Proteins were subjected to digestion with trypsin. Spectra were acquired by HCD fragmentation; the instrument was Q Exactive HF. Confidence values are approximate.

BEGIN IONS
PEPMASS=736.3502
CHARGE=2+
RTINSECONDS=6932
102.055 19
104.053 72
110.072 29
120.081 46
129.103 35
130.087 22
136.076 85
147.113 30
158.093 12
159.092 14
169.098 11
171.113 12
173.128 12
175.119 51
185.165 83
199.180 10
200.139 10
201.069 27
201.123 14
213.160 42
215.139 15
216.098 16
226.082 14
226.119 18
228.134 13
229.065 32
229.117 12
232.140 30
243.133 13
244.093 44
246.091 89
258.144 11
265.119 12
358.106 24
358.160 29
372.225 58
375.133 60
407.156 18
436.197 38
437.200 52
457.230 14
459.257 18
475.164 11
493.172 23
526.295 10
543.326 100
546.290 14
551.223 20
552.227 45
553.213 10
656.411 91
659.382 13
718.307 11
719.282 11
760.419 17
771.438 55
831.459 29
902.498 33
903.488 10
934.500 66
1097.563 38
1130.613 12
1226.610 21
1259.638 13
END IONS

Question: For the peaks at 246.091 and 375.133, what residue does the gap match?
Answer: The peaks are 129.042 apart, matching glutamate (E) with residue mass 129.043.

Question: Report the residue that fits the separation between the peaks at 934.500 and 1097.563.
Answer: The distance between the peaks is 163.063, which fits the residue mass of tyrosine (Y), 163.063.

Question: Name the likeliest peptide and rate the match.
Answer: MNEYYDLPTIGR, probability 99%

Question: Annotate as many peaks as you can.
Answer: 175.119: y1; 232.140: y2; 543.326: y5; 656.411: y6; 771.438: y7; 934.500: y8; 1097.563: y9; 1226.610: y10; 246.091: b2; 375.133: b3; 158.093: y1-NH3; 526.295: y5-NH3; 229.065: b2-NH3; 358.106: b3-NH3; 171.113: int(IG); 201.123: int(DL-CO); 215.139: int(TI); 216.098: int(NE-CO); 226.082: int(NE-H2O); 229.117: int(DL); 244.093: int(NE); 407.156: int(NEY); 102.055: imm E; 104.053: imm M; 136.076: imm Y
Apparently also in the isolation window: VLEDLAATLSSPQK/2 at m/z 736.41, with 147.113: y1; 213.160: b2; 372.225: y3; 457.230: b4; 459.257: y4; 546.290: y5; 760.419: y7; 831.459: y8; 902.498: y9; 1130.613: y11